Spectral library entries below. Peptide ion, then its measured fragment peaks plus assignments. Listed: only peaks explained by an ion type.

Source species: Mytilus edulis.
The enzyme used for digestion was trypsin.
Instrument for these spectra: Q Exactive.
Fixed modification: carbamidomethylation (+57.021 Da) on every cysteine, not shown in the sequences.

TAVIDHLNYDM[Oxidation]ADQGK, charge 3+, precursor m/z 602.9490
[
129.102=2392 <y1-H2O>
130.086=1024 <y1-NH3>
136.075=2027 <immonium Y>
145.097=9999 <a2>
147.112=1650 <y1>
173.092=5463 <b2>
204.134=2261 <y2>
225.098=1691 <internal DH-CO>
228.134=940 <internal LN>
244.165=824 <a3>
251.149=1000 <internal HL>
253.092=2605 <internal DH>
314.182=1739 <y3-H2O>
315.164=3086 <y3-NH3>
332.192=2561 <y3>
366.176=3967 <internal IDH>
447.221=1521 <y4>
465.246=1637 <internal VIDH>
479.259=848 <internal IDHL>
480.217=786 <internal DHLN>
518.258=2663 <y5>
601.292=1990 <y6-CH4SO>
622.286=1045 <y11-CH4SO^2>
654.281=1000 <y11^2>
665.286=1476 <y6>
716.314=1493 <y7-CH4SO>
768.346=1056 <y13^2>
780.318=1024 <y7>
785.880=1255 <y14-CH4SO^2>
817.869=1299 <y14^2>
879.383=1362 <y8-CH4SO>
943.384=1125 <y8>
993.428=2998 <y9-CH4SO>
1057.413=2235 <y9>
1106.512=1944 <y10-CH4SO>
1170.515=1667 <y10>
]
Posterior probability: 99%